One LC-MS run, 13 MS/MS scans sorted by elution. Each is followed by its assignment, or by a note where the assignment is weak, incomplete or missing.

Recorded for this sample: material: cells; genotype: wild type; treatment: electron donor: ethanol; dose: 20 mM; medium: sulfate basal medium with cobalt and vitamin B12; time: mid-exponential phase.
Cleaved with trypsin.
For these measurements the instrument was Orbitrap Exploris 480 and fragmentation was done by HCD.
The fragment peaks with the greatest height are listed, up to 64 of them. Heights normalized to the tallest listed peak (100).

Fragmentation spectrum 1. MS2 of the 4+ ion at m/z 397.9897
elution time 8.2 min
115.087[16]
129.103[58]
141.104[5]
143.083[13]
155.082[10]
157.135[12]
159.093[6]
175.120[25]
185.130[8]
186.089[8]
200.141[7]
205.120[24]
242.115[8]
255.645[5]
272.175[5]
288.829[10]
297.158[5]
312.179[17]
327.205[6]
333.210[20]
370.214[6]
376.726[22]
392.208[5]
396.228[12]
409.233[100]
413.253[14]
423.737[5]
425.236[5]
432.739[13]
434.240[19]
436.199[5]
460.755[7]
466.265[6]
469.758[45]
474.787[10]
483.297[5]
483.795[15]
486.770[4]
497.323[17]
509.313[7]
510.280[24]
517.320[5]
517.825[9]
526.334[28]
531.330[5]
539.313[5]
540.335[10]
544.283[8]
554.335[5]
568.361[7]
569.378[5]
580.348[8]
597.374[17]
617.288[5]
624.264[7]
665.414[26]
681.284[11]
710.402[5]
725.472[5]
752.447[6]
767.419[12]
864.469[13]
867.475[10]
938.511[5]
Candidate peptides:
1. GQVLAKPGSITPHRK (60%)
Ion assignments: 129.103 is y1-H2O; 597.374 is b6; 580.348 is b6-NH3; 186.089 is b2; 569.378 is a6
Likely interfering peptide: AALADSPAPKPR/3 at m/z 398.56, with 143.083 is b2; 175.120 is y1; 327.205 is b4; 497.323 is y4; 665.414 is y6; 752.447 is y7; 938.511 is y9

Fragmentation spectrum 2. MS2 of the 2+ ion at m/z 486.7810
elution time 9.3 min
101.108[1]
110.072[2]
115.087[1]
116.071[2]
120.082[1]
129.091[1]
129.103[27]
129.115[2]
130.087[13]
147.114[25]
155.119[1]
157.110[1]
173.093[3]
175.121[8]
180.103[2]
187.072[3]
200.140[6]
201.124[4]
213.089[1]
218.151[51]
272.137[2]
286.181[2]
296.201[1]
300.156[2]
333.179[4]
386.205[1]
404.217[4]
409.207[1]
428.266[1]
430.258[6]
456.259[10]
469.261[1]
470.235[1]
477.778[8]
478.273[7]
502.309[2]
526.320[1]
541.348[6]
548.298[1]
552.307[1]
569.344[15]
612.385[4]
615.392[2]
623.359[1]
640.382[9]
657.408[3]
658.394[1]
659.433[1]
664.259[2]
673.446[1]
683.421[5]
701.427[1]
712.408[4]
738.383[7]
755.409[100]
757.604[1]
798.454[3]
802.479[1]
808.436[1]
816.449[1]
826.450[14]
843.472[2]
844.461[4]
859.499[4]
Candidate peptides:
1. RDALIADAK (98%)
Mass error: +7.7 ppm
Explained intensity: 80%
Cleavages seen: 7 of 8
Ion assignments: 755.409 is b7; 218.151 is y2; 129.103 is y1-H2O; 147.114 is y1; 569.344 is b5; 826.450 is b8; 130.087 is y1-NH3; 456.259 is b4; 640.382 is b6; 477.778 is precursor-H2O^2; 738.383 is b7-NH3; 541.348 is a5; 200.140 is y2-H2O; 404.217 is y4; 612.385 is a6; 333.179 is y3; 201.124 is y2-NH3; 187.072 is internal-DA; 798.454 is a8; 300.156 is internal-DAL; 272.137 is b2; 129.115 is a1; 816.449 is y8; 428.266 is a4; 101.108 is Imm-K; 701.427 is y7; 623.359 is b6-NH3; 808.436 is b8-H2O; 386.205 is y4-H2O

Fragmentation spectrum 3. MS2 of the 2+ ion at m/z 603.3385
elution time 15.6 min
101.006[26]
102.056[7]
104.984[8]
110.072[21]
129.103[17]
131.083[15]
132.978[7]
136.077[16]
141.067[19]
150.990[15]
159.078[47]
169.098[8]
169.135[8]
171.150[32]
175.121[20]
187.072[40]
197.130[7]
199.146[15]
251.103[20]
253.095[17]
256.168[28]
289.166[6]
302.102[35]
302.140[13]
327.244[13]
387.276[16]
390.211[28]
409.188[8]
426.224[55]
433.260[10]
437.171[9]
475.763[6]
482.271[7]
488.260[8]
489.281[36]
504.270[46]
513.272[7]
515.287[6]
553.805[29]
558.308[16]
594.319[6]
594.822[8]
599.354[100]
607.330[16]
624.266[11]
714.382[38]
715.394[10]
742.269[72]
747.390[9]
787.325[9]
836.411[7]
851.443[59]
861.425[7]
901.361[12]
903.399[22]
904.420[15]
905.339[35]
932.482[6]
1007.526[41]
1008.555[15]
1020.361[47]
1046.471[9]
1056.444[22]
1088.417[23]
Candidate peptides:
1. VVGVHDPDLVR (99%)
Mass error: +5.0 ppm
Explained intensity: 42%
Cleavages seen: 9 of 10
Ion assignments: 599.354 is y5; 851.443 is y7; 426.224 is y7^2; 504.270 is y9^2; 1007.526 is y9; 714.382 is y6; 171.150 is a2; 553.805 is y10^2; 256.168 is b3; 110.072 is Imm-H; 175.121 is y1; 253.095 is internal-HD; 387.276 is y3; 607.330 is b6; 199.146 is b2; 409.188 is internal-GVHD; 594.822 is precursor-NH3^2; 932.482 is b9; 475.763 is y8^2

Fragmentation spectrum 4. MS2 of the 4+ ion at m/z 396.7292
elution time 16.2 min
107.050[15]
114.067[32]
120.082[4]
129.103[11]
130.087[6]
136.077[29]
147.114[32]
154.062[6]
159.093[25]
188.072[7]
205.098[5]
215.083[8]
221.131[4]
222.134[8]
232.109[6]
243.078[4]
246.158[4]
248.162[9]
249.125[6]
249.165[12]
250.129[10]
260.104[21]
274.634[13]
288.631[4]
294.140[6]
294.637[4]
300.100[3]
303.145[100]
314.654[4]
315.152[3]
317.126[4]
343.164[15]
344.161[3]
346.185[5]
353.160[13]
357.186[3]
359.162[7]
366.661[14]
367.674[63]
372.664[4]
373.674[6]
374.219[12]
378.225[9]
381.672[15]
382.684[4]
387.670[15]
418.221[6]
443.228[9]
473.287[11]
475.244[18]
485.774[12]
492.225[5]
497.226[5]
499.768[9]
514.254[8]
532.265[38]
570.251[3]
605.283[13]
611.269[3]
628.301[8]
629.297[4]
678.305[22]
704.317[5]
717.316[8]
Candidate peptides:
1. VRGDKVDDIIVQAR (90%)
Mass error: +5.4 ppm
Explained intensity: 6%
Cleavages seen: 5 of 13
Ion assignments: 374.219 is y3; 473.287 is y4; 499.768 is b9^2; 443.228 is b8^2; 246.158 is y2; 120.082 is b2-NH3^2

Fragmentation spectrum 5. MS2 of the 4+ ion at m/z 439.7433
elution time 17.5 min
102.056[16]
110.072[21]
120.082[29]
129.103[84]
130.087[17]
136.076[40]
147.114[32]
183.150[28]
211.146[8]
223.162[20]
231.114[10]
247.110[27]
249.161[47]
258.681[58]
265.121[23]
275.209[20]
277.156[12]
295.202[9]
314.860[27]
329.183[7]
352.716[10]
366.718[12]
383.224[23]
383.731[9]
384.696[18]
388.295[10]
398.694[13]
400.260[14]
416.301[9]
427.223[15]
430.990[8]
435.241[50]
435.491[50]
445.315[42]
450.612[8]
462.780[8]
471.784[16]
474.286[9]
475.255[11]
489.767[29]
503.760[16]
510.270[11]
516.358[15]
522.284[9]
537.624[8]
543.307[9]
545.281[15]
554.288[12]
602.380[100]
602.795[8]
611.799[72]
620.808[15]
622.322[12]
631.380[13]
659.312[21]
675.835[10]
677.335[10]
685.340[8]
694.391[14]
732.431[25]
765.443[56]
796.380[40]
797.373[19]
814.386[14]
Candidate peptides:
1. EYDIRHPLTDAGLKK (99%)
Mass error: +7.1 ppm
Explained intensity: 63%
Cleavages seen: 9 of 14
Ion assignments: 129.103 is y1-H2O; 611.799 is b10-H2O^2; 258.681 is y5^2; 435.491 is precursor-NH3^4; 435.241 is precursor-H2O^4; 445.315 is y4; 796.380 is b6-H2O; 136.076 is Imm-Y; 147.114 is y1; 183.150 is internal-PL-CO; 314.860 is y9^3; 732.431 is y7; 265.121 is a2; 110.072 is Imm-H; 659.312 is b5-H2O; 223.162 is y4^2; 275.209 is y2; 797.373 is b6-NH3; 130.087 is y1-NH3; 471.784 is y9^2; 503.760 is b8-H2O^2; 102.056 is a1; 427.223 is internal-PLTD; 516.358 is y5; 620.808 is b10^2; 814.386 is b6; 398.694 is b6-H2O^2; 631.380 is y6; 366.718 is y7^2; 554.288 is b9-H2O^2; 675.835 is b12-H2O^2; 388.295 is y3; 677.335 is b5; 522.284 is internal-DIRH; 211.146 is internal-PL; 462.780 is y9-H2O^2

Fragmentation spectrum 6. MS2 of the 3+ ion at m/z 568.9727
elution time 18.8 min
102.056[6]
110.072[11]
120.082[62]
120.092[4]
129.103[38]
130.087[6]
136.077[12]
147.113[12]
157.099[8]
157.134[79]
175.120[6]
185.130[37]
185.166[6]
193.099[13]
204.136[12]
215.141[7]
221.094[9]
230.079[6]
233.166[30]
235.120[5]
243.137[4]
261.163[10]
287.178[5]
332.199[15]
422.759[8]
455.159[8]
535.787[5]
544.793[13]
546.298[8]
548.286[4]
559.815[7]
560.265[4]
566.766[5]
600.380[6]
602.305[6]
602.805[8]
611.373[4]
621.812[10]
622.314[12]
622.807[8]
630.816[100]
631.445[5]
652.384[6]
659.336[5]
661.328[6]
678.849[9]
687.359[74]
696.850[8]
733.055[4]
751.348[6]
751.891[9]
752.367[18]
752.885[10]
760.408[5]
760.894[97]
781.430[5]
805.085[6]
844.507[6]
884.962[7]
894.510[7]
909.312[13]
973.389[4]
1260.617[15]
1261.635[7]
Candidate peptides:
1. ALFLGDEDERKNLGK (99%)
Mass error: +7.0 ppm
Explained intensity: 71%
Cleavages seen: 8 of 14
Ion assignments: 630.816 is y11^2; 760.894 is y13^2; 157.134 is a2; 687.359 is y12^2; 120.082 is Imm-F; 129.103 is y1-H2O; 185.130 is b2; 233.166 is internal-LF-CO; 1260.617 is y11; 332.199 is b3; 544.793 is y9^2; 204.136 is y2; 622.314 is y11-H2O^2 13C; 147.113 is y1; 621.812 is y11-H2O^2; 261.163 is internal-LF; 678.849 is y12-NH3^2; 751.891 is y13-H2O^2; 602.805 is y10^2 13C; 422.759 is y7^2; 130.087 is y1-NH3; 102.056 is Imm-E; 844.507 is y7; 602.305 is y10^2; 535.787 is y9-H2O^2

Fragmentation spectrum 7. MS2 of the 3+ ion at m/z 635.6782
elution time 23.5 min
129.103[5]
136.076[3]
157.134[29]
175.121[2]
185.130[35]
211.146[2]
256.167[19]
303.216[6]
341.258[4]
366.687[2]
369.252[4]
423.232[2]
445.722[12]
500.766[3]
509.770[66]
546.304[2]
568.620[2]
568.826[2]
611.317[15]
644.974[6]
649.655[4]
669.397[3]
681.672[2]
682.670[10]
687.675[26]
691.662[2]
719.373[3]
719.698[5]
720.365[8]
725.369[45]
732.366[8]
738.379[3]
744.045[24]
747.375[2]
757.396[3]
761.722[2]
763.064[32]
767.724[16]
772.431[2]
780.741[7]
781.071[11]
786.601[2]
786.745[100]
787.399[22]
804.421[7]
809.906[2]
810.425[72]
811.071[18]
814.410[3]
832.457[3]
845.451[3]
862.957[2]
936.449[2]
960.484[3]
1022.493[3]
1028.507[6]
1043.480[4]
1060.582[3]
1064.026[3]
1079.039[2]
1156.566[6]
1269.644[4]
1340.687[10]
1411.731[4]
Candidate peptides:
1. KAVIGEAYLDLGEGDKAR (90%)
Mass error: +6.5 ppm
Explained intensity: 6%
Cleavages seen: 8 of 17
Ion assignments: 732.366 is y7; 960.484 is y9; 757.396 is b15-H2O^2; 738.379 is y14-H2O^2; 669.397 is b7; 845.451 is y8; 136.076 is Imm-Y; 832.457 is b8; 1060.582 is b10; 546.304 is y5; 175.121 is y1; 747.375 is y14^2; 423.232 is y8^2; 366.687 is y7^2

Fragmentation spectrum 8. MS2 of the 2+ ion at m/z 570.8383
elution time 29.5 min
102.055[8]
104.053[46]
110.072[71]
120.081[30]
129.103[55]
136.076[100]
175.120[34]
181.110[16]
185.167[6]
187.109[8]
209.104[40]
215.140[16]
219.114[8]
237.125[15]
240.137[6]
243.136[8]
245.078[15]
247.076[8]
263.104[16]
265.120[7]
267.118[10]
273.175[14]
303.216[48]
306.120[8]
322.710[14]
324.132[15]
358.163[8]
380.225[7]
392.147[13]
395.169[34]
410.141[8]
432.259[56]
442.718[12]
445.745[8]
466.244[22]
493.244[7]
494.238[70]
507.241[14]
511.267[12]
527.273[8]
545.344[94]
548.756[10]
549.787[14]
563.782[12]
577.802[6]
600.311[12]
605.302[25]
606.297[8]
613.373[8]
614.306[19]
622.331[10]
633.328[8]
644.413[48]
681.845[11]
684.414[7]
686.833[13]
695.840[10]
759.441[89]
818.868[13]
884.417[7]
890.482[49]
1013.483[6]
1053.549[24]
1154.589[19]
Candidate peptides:
1. LETIAPLLDR (90%)
Mass error: +6.2 ppm
Explained intensity: 6%
Cleavages seen: 4 of 9
Ion assignments: 175.120 is y1; 215.140 is a2; 243.136 is b2; 613.373 is y5; 102.055 is Imm-E; 684.414 is y6
Likely interfering peptide: HADAVKFDELTYMDVLEKR/4 at m/z 570.79, with 209.104 is b2; 303.216 is y2; 324.132 is b3; 395.169 is b4; 432.259 is y3; 494.238 is b5; 545.344 is y4; 622.331 is b6; 644.413 is y5; 759.441 is y6; 890.482 is y7; 1154.589 is y9

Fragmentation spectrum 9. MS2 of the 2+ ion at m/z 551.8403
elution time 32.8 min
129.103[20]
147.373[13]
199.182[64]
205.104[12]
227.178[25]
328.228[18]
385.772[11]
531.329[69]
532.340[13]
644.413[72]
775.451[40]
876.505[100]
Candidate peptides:
1. LLTMLGVTVR (90%)
Mass error: +7.3 ppm
Explained intensity: 85%
Cleavages seen: 4 of 9
Ion assignments: 876.505 is y8; 644.413 is y6; 531.329 is y5; 199.182 is a2; 775.451 is y7; 227.178 is b2; 328.228 is b3

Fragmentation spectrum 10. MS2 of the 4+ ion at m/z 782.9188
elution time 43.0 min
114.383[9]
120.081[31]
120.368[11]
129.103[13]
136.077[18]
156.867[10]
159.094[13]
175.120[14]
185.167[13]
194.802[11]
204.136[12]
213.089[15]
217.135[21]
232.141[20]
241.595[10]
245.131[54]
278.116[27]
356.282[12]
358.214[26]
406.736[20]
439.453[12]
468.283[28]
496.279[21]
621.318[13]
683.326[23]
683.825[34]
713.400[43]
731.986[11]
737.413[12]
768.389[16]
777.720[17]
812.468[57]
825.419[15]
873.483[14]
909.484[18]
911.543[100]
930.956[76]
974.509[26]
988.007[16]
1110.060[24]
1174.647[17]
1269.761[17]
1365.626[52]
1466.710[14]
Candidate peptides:
1. TGRDVLAVVPFLPDLGLPDEDSVTFKDGR (90%)
Mass error: +8.7 ppm
Explained intensity: 62%
Cleavages seen: 9 of 28
Ion assignments: 911.543 is b9; 930.956 is y17^2; 812.468 is b8; 245.131 is internal-PF; 1365.626 is y12; 713.400 is b7; 683.825 is y12^2 13C; 120.081 is Imm-F; 358.214 is internal-PFL; 683.326 is y12^2; 217.135 is internal-PF-CO; 496.279 is b10-NH3^2; 232.141 is y2; 406.736 is b8^2; 909.484 is y8; 213.089 is internal-PD; 175.120 is y1; 159.094 is y4^3

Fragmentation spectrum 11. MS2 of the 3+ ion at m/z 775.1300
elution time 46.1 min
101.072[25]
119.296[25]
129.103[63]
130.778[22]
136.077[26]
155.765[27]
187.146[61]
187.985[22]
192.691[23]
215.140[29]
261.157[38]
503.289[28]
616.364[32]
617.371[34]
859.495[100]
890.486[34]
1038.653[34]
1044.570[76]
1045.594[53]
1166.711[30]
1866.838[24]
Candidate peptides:
1. TKLLINELLQLGQGSVIELNK (90%)
Mass error: +6.8 ppm
Explained intensity: 53%
Cleavages seen: 7 of 20
Ion assignments: 859.495 is y8; 1044.570 is y10; 129.103 is y1-H2O; 261.157 is y2; 1038.653 is b9; 616.364 is y5; 1166.711 is b10; 503.289 is y4; 101.072 is Imm-Q

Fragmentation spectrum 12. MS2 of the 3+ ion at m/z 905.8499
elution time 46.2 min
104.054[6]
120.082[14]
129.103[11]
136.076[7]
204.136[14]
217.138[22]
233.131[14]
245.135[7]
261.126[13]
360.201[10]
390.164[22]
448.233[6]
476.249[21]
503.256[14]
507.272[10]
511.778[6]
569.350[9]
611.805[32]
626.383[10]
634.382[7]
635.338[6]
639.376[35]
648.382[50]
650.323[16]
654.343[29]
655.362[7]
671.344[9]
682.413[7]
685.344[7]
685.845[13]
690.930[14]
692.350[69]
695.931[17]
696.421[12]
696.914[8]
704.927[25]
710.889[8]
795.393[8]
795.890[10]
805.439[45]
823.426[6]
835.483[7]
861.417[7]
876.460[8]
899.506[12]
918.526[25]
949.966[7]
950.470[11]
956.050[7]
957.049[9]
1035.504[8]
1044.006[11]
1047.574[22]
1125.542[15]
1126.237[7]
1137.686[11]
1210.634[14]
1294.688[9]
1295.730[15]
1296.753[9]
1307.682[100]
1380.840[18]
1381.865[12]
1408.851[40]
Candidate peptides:
1. KAMIRVPLLDGTLPYEILGQFGAGR (90%)
Mass error: +12.4 ppm
Explained intensity: 64%
Cleavages seen: 11 of 24
Ion assignments: 1307.682 is y12; 692.350 is y7; 648.382 is b12^2; 805.439 is y8; 1408.851 is b13; 639.376 is b12-H2O^2; 654.343 is y12^2; 918.526 is y9; 704.927 is b13^2; 217.138 is internal-MI-CO; 1047.574 is y10; 695.931 is b13-H2O^2; 1210.634 is y11; 233.131 is internal-PY-CO; 120.082 is Imm-F; 503.256 is internal-LPYE; 261.126 is internal-PY; 899.506 is b16^2; 696.421 is b13-NH3^2; 1137.686 is b10; 360.201 is y4; 507.272 is y5; 569.350 is b10^2; 710.889 is y13^2; 682.413 is b6-NH3; 136.076 is Imm-Y; 956.050 is b17^2; 245.135 is internal-MI; 104.054 is Imm-M; 635.338 is y6

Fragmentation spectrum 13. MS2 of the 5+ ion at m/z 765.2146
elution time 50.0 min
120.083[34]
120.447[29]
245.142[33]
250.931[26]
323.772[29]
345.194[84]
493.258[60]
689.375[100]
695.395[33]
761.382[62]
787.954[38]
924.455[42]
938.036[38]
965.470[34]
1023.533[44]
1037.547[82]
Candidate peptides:
1. AFKEVGEYLPQATVEALTTAELAFKGPLGTPVGGGFR (60%)
Ion assignments: 689.375 is y7; 345.194 is y7^2; 1037.547 is b9; 761.382 is b7; 493.258 is y5; 924.455 is b8; 938.036 is y19^2; 120.083 is Imm-F; 695.395 is y14^2